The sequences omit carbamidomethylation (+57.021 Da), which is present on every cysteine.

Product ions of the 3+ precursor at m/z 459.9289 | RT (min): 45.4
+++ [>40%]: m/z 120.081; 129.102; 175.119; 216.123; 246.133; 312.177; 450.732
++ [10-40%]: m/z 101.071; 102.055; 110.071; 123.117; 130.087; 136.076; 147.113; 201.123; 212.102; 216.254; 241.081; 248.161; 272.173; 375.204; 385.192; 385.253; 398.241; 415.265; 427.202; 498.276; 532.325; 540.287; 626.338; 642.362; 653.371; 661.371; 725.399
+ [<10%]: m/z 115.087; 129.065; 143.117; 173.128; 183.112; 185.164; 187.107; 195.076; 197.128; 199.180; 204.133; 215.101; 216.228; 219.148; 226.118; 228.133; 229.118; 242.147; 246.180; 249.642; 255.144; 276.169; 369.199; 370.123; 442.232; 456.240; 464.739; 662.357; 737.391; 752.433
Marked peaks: y1 (175.119) | y2 (312.177) | y3 (427.202) | y4 (540.287) | y5 (653.371) | y6 (752.433) | b3 (385.192) | b4 (498.276) | b4++ (249.642) | b5 (626.338) | b6 (725.399) | imm Q (101.071) | imm H (110.071)
Candidate: RNNLQVLIDHR - 99%
Mods: none
Calculated mass: 1376.7637 Da
Error: +0.9 ppm
Share of listed intensity explained: 22%
Bonds covered: 8 of 10
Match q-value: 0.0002
Observed mass: 1376.765 Da

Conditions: Digestion: trypsin. Instrument used: Q Exactive HF-X. Fragmentation used: HCD.